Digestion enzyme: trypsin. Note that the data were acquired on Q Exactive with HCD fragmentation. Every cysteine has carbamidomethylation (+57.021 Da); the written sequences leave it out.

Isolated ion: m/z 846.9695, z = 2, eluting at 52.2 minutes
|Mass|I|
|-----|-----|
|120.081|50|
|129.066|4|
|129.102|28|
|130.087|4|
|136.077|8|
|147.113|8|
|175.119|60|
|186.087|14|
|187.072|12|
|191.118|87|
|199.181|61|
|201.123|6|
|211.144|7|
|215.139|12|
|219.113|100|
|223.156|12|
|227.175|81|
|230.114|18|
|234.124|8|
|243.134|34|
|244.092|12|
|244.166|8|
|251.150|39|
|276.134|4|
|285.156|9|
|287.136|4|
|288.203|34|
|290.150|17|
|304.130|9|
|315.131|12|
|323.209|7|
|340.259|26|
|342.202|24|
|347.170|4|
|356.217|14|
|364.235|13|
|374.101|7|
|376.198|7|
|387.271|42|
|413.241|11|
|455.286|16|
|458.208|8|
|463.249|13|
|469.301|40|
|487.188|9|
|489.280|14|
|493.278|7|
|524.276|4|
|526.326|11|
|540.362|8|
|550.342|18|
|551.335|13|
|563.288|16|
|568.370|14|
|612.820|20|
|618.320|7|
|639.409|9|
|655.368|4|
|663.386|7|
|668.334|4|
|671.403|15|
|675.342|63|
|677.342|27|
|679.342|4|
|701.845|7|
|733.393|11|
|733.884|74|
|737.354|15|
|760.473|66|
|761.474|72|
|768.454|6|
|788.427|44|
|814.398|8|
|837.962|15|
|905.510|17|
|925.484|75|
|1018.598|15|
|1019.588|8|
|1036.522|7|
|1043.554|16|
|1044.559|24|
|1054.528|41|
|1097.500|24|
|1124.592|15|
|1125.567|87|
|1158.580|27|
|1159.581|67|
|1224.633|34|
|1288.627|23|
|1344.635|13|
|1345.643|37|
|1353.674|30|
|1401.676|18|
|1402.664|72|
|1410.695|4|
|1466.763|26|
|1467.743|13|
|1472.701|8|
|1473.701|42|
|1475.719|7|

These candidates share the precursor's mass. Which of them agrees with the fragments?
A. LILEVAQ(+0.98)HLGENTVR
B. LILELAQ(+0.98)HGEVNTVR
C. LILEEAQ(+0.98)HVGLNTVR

LILEVAQ(+0.98)HLGENTVR, labeled A.

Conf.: confident, 99%
Interpreted peaks: 175.119 (y1), 199.181 (a2), 227.175 (b2), 340.259 (b3), 342.202 (internal LEV), 356.217 (internal ILE), 413.241 (internal LEVA), 455.286 (internal ILEV), 463.249 (y8(2+)), 469.301 (b4), 489.280 (y4), 563.288 (y10(2+)), 568.370 (b5), 612.820 (y11(2+)), 618.320 (y5), 639.409 (b6), 668.334 (y12-H2O(2+)), 675.342 (y6), 677.342 (y12(2+)), 733.884 (y13(2+)), 768.454 (b7), 788.427 (y7), 837.962 (precursor-H2O(2+)), 905.510 (b8), 925.484 (y8), 1018.598 (b9), 1036.522 (y9-H2O), 1054.528 (y9), 1125.567 (y10), 1224.633 (y11), 1353.674 (y12), 1466.763 (y13)